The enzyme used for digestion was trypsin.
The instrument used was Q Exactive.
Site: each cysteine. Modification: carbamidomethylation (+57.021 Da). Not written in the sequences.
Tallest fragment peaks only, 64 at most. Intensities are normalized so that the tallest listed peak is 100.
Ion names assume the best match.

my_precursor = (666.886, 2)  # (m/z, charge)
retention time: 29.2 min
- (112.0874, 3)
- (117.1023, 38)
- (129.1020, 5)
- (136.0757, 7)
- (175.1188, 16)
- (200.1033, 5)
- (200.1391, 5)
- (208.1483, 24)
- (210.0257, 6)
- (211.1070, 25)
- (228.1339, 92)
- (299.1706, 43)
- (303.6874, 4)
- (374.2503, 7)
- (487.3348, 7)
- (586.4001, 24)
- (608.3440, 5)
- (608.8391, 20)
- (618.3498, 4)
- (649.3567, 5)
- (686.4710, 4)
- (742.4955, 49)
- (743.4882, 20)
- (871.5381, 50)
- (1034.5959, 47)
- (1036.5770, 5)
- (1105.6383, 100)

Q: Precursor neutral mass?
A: From (m/z − 1.00728) × 2 we get 1331.757 Da.

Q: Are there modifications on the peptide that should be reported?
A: No, nothing to report.

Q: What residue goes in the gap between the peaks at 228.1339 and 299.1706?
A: Gap 71.0367: alanine (A), residue mass 71.0371.

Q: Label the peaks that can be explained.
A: 175.1188 y(1), 374.2503 y(3), 487.3348 y(4), 586.4001 y(5), 742.4955 y(7), 871.5381 y(8), 1034.5959 y(9), 1105.6383 y(10), 228.1339 b(2), 299.1706 b(3), 608.3440 y(11)-H2O++, 608.8391 y(11)-NH3++, 211.1070 b(2)-NH3, 200.1391 a(2), 200.1033 int(QA), 112.0874 imm. R-NH3, 136.0757 imm. Y

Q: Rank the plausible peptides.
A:
1. VQAYEGVVIAKR 99%

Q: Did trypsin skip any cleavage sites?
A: Yes, 1: after K11.

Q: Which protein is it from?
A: Large ribosomal subunit protein bL19 (rplS, A0A104HHL0, Burkholderia ubonensis), residues 44 to 55.

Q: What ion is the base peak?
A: Ion: y(10). m/z: 1105.6383. Corresponds to the last 10 residues (AYEGVVIAKR), charge 1+.